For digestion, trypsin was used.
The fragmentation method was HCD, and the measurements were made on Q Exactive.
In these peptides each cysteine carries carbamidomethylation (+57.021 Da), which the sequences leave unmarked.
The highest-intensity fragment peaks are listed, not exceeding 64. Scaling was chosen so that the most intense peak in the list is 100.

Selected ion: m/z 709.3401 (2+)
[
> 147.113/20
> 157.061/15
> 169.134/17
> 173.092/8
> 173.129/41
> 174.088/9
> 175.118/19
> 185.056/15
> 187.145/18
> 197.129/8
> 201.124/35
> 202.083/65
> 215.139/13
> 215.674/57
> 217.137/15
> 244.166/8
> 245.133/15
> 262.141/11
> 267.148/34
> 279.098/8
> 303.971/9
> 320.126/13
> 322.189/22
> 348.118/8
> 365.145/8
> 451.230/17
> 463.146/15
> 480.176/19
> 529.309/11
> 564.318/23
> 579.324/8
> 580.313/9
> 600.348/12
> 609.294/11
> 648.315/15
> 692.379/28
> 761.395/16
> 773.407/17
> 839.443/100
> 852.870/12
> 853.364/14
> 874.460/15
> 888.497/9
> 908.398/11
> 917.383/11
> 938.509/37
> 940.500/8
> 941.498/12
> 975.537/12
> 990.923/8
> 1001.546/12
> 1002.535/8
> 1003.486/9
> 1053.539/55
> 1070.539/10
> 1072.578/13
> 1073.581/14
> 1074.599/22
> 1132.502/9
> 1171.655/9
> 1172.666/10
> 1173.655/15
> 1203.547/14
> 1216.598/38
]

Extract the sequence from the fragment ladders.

With a charge of 2+, the precursor at m/z 709.3401 amounts to 1416.666 Da as a neutral molecule.

We read the y series from the C-terminus, starting from water plus a proton (19.018):
y1 175.118: +156.100 = R
y2 322.189: +147.071 = F
y3 451.230: +129.041 = E
y4 564.318: +113.088 = L/I
y5 692.379: +128.061 = Q
y6 839.443: +147.064 = F
y7 938.509: +99.066 = V
y8 1053.539: +115.030 = D
y9 1216.598: +163.059 = Y
From the final y ion to the whole peptide (MH+): 201.07 = tentatively N + S, order unknown

b series | from N-terminus | start H+ (1.007):
b2 202.083: +201.076 = tentatively N + S, order unknown
b3 365.145: +163.062 = Y
b4 480.176: +115.031 = D

That gives {201.076}YDVFQLEFR; these steps do not settle the rest. L = Leu or Ile.

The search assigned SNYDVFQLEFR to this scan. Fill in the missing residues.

The gap of 201.076 is SN, calculated 201.075.
Peptide mass: 1416.667 Da (calculated).

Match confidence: very strong, 99%
Explained peaks:
a(2)+	174.088
y(1)+	175.118
b(2)-NH3+	185.056
b(2)+	202.083
internal YD	279.098
y(2)+	322.189
b(3)-NH3+	348.118
b(3)+	365.145
y(3)+	451.230
b(4)-NH3+	463.146
b(4)+	480.176
y(4)+	564.318
y(5)+	692.379
y(6)+	839.443
y(7)+	938.509
y(8)+	1053.539
y(9)+	1216.598